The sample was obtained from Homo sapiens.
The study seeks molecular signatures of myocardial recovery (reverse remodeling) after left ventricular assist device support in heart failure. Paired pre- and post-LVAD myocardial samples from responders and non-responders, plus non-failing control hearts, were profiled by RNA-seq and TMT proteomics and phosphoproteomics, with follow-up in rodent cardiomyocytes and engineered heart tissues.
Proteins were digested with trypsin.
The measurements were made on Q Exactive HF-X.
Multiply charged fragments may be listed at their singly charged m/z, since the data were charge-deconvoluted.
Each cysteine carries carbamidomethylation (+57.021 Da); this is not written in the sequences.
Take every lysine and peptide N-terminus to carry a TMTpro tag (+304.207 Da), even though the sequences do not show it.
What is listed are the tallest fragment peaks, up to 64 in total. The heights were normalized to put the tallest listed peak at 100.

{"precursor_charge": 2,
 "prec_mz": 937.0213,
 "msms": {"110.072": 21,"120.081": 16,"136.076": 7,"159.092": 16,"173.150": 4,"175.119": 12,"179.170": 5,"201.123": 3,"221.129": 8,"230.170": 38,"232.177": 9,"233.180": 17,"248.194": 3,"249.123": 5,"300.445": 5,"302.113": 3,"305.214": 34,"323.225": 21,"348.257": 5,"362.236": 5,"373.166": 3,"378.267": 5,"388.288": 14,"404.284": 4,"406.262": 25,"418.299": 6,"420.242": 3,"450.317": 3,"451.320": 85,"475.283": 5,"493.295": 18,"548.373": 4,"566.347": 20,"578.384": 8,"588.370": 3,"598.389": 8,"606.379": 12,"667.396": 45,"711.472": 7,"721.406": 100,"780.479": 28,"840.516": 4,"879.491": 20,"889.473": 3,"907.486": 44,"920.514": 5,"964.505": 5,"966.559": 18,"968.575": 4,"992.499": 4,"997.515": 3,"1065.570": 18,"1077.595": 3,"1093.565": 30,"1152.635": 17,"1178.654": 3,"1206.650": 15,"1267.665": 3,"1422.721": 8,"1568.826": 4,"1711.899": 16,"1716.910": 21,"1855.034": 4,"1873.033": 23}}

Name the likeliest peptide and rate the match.
TSLDWWITDK
P(correct): 99%
Competing matches: none

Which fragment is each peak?
immonium W = 159.092, int(SL) = 201.123, int(DW) = 302.113, whole tag = 305.214, int(WW) = 373.166, a1 = 378.267, b1 = 406.262, y1 = 451.320, b2-H2O = 475.283, b2 = 493.295, y2 = 566.347, a3 = 578.384, b3-H2O = 588.370, b3 = 606.379, y3 = 667.396, b4 = 721.406, y4 = 780.479, a5 = 879.491, b5-H2O = 889.473, b5 = 907.486, y5 = 966.559, a6 = 1065.570, b6 = 1093.565, y6 = 1152.635, a7 = 1178.654, b7 = 1206.650, y7 = 1267.665, b9 = 1422.721, precursor = 1873.033